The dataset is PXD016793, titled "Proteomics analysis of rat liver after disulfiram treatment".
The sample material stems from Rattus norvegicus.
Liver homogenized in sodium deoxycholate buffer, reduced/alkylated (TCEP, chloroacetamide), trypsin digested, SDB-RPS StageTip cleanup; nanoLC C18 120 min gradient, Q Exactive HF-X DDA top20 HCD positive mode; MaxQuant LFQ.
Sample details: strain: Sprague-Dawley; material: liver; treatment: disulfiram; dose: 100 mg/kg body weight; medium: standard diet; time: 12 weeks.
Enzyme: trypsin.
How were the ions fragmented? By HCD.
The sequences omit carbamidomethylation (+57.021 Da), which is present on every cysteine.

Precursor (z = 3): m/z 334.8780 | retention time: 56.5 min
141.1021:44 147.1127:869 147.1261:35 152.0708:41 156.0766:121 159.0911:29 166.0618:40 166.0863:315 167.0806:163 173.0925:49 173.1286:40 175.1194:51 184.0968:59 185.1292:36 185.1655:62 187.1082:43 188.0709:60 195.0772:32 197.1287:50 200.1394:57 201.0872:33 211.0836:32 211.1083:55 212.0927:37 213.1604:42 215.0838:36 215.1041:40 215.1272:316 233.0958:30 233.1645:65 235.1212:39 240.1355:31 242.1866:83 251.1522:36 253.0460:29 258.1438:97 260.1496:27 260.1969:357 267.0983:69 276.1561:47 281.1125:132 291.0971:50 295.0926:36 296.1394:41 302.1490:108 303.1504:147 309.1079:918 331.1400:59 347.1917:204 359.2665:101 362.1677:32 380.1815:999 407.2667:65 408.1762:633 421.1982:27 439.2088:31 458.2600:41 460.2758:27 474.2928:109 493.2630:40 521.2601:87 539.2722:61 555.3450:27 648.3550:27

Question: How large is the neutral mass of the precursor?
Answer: 1001.612 Da. Working: subtract the proton mass 1.00728 from the m/z, then multiply by 3.

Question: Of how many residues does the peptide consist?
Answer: 9 residues.

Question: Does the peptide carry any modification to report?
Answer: None.

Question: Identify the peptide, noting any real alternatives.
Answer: IKLTSIAEK - 99%

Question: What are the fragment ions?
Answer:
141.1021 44 n/a
147.1127 869 y1
147.1261 35 n/a
152.0708 41 n/a
156.0766 121 n/a
159.0911 29 n/a
166.0618 40 n/a
166.0863 315 n/a
167.0806 163 n/a
173.0925 49 n/a
173.1286 40 n/a
175.1194 51 n/a
184.0968 59 n/a
185.1292 36 n/a
185.1655 62 n/a
187.1082 43 n/a
188.0709 60 n/a
195.0772 32 n/a
197.1287 50 n/a
200.1394 57 n/a
201.0872 33 n/a
211.0836 32 n/a
211.1083 55 n/a
212.0927 37 n/a
213.1604 42 n/a
215.0838 36 n/a
215.1041 40 n/a
215.1272 316 n/a
233.0958 30 n/a
233.1645 65 n/a
235.1212 39 n/a
240.1355 31 n/a
242.1866 83 b2
251.1522 36 n/a
253.0460 29 n/a
258.1438 97 y2-H2O
260.1496 27 n/a
260.1969 357 n/a
267.0983 69 n/a
276.1561 47 y2
281.1125 132 n/a
291.0971 50 n/a
295.0926 36 n/a
296.1394 41 n/a
302.1490 108 n/a
303.1504 147 n/a
309.1079 918 n/a
331.1400 59 n/a
347.1917 204 y3
359.2665 101 n/a
362.1677 32 n/a
380.1815 999 n/a
407.2667 65 n/a
408.1762 633 n/a
421.1982 27 n/a
439.2088 31 n/a
458.2600 41 n/a
460.2758 27 y4
474.2928 109 n/a
493.2630 40 n/a
521.2601 87 n/a
539.2722 61 n/a
555.3450 27 n/a
648.3550 27 y6